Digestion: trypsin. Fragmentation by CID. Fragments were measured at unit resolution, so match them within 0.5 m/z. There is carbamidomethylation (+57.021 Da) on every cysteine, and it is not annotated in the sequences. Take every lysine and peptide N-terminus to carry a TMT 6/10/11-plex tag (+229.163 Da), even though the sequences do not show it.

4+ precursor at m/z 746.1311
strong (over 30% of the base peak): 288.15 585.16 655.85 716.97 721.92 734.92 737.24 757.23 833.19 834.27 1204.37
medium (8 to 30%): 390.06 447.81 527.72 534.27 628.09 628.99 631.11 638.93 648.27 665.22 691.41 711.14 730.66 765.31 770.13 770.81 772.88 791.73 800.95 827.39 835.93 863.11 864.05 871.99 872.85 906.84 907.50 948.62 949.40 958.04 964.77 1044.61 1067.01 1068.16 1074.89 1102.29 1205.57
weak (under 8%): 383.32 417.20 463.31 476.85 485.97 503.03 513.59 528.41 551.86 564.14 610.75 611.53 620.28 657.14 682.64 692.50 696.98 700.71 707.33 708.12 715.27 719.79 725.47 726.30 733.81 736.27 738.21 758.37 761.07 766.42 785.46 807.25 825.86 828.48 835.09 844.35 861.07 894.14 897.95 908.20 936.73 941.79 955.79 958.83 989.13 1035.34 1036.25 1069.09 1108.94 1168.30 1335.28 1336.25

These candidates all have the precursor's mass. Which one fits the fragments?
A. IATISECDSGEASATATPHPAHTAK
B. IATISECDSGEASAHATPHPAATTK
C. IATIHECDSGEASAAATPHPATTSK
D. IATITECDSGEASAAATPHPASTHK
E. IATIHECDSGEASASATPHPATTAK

C. The number of matched b and y ions is 7 for A, 9 for B, 43 for C, 6 for D and 26 for E.

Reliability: 99%
Ions assigned: b6^2 at 447.81 | y2 at 463.31 | b7^2 at 527.72 | y8^2 at 534.27 | b8^2 or y9^2 at 585.16 | b9^2 at 628.99 | y11^2 at 655.85 | y4 at 665.22 | y12^2 at 691.41 | b19^3 at 716.97 | b11^2 at 721.92 | y13^2 at 734.92 | b12^2 at 757.23 | b5 at 765.31 | b5 M+1 at 766.42 | y14^2 at 770.81 | b13^2 at 800.95 | b14-18^2 at 827.39 | y6 at 833.19 | b15^2 at 871.99 | y17^2 at 906.84 | b17^2 at 958.04 | y18^2 at 964.77 | y19^2 at 1044.61 | b19^2 at 1074.89